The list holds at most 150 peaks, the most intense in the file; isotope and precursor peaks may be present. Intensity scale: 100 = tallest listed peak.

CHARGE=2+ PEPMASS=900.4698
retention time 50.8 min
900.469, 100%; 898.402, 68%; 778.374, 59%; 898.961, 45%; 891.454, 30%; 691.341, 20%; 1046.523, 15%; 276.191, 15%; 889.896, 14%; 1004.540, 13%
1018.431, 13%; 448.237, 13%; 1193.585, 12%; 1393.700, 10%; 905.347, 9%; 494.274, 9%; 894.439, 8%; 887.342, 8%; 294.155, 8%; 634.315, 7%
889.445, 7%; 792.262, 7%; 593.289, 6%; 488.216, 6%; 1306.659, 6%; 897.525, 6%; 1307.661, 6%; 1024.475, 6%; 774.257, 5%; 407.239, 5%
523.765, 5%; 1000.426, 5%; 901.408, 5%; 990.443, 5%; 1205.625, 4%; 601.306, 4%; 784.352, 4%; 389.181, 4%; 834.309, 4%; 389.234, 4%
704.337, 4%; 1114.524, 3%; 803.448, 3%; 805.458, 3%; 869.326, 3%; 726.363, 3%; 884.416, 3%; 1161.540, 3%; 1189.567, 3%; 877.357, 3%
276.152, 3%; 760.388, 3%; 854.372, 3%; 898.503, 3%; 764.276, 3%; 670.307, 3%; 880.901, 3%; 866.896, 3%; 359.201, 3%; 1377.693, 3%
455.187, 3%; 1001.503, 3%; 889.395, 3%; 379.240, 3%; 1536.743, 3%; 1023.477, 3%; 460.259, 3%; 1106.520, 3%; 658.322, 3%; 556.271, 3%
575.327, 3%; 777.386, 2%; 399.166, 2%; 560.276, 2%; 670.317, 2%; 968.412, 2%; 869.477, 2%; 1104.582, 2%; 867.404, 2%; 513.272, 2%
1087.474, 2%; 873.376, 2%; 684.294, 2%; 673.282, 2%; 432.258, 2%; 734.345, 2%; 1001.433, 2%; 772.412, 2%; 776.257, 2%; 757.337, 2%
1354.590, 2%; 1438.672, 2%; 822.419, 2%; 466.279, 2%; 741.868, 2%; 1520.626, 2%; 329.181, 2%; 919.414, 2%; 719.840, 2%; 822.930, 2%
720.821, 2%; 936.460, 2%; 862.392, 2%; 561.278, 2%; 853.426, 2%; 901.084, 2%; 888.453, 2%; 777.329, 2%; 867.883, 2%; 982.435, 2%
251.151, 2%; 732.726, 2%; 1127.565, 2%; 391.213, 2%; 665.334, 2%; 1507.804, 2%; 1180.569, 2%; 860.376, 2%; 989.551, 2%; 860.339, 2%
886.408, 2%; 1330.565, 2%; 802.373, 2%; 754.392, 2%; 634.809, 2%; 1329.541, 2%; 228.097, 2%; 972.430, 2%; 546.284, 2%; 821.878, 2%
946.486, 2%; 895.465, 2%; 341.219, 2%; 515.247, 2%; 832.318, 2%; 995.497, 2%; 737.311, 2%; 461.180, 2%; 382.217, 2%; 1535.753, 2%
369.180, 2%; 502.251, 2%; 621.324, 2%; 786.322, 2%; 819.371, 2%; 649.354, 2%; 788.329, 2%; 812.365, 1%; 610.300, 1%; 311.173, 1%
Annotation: 432.258 -> y3; 995.497 -> y8; 1306.659 -> y11; 1393.700 -> y12; 822.419 -> y14(2+); 294.155 -> b3; 407.239 -> b4; 494.274 -> b5; 805.458 -> b8; 389.234 -> b4-H2O; 1536.743 -> b14-H2O; 466.279 -> a5; 891.454 -> precursor-H2O(2+); 900.469 -> precursor(2+); 1307.661 -> y11+i
Leading candidate: GVHLSPTIYEVGDWVK
Match probability: 90%
PTMs: none; Calculated monoisotopic mass: 1798.9254 Da; Precursor error: -0.2 ppm; Intensity explained: 23%; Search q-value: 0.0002; Neutral mass: 1798.925 Da; Stretches of unproven order: G1-V2, P6-I8, Y9-D13, W14-K16

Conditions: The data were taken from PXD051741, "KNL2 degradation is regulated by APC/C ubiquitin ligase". The sample was prepared from Arabidopsis thaliana. Experimental condition: extract: IgG bead affinity purification, in-gel tryptic digest. Protease: trypsin. The instrument used was maXis.